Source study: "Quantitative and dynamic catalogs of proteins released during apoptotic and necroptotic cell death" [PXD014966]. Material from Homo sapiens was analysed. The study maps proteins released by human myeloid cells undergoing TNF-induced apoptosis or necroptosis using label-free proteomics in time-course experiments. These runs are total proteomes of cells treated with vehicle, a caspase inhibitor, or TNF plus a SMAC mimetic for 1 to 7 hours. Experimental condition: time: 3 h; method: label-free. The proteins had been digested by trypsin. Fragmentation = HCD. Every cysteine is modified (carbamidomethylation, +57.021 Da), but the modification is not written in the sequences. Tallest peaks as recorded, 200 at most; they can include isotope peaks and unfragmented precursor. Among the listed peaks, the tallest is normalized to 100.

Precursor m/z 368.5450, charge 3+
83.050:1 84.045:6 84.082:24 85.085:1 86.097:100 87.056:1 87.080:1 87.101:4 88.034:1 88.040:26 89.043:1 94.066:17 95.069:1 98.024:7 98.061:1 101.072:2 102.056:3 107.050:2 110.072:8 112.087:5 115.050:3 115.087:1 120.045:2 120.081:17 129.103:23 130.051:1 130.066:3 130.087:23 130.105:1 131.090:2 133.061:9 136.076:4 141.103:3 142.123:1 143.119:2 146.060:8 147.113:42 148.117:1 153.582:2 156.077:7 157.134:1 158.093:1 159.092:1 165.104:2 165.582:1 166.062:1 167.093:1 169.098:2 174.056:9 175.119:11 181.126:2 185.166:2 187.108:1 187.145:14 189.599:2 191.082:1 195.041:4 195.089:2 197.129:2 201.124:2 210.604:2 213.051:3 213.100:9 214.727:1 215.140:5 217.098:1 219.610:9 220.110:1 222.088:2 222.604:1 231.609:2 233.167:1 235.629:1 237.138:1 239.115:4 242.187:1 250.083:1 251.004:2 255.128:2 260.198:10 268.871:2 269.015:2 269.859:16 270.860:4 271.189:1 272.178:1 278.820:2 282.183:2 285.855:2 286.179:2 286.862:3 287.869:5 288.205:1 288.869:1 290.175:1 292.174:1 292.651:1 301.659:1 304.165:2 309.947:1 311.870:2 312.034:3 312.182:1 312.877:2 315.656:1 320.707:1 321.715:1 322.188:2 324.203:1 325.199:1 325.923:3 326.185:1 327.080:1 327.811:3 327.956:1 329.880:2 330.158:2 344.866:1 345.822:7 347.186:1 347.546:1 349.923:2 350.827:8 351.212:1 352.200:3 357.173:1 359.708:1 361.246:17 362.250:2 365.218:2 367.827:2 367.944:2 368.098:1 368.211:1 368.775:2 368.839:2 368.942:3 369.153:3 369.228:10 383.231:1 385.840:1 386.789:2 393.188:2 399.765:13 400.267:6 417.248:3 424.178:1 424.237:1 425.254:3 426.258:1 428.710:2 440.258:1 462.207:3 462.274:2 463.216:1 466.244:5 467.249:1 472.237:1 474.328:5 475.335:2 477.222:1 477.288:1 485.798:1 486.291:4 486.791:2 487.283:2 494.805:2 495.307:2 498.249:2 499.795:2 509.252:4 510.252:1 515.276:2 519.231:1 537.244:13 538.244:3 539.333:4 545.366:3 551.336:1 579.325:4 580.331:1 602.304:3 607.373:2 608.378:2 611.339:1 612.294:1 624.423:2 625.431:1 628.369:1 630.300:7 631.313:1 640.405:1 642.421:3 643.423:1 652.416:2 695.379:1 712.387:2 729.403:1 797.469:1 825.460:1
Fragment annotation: immonium K-NH3 84.082; immonium K-NH3 isotope 85.085; immonium L/I 86.097; immonium L/I isotope 87.101; a1+ 88.040; a1+ isotope 89.043; immonium R-NH3 112.087; y1-H2O+ 129.103; y1-NH3+ 130.087; y1-NH3+ isotope 131.090; int PA-CO 141.103; y1+ 147.113; y1+ isotope 148.117; immonium W 159.092; int PA 169.098; y3++ 181.126; int IT-CO 187.145; int IT-H2O 197.129; int IT 215.140; b3-H2O++ 222.604; b3++ 231.609; y2-H2O+ 242.187; y2+ 260.198; int PAI 282.183; int AIT 286.179; b5++ 315.656; y6++ 321.715; int RPA 325.199; int W(+3.99)R 347.186; y3+ 361.246; y3+ isotope 362.250; int PAIT 383.231; y7++ 399.765; y7++ isotope 400.267; b3+ 462.207; y4+ 474.328; y4+ isotope 475.335; y8-H2O++ 485.798; y8-NH3++ 486.291; y8-NH3++ isotope 486.791; y8++ 494.805; y8++ isotope 495.307; int W(+3.99)RPA 515.276; y5+ 545.366; a5+ 602.304; b5-H2O+ 612.294; b5+ 630.300; y6+ 642.421; y6+ isotope 643.423
Candidate: DW(+3.99)RPAITIK
Match probability: 0.90
PTMs: oxidation to kynurenine on W2 | Elemental formula: C50H82N14O14 | Precursor mass error: -0.3 ppm | Bonds covered: 8 of 8 | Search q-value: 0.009 | Protein: SUMO-conjugating enzyme UBC9 (UBE2I, P63279) | Protein positions: 102-110 | Residues the ladder does not order: none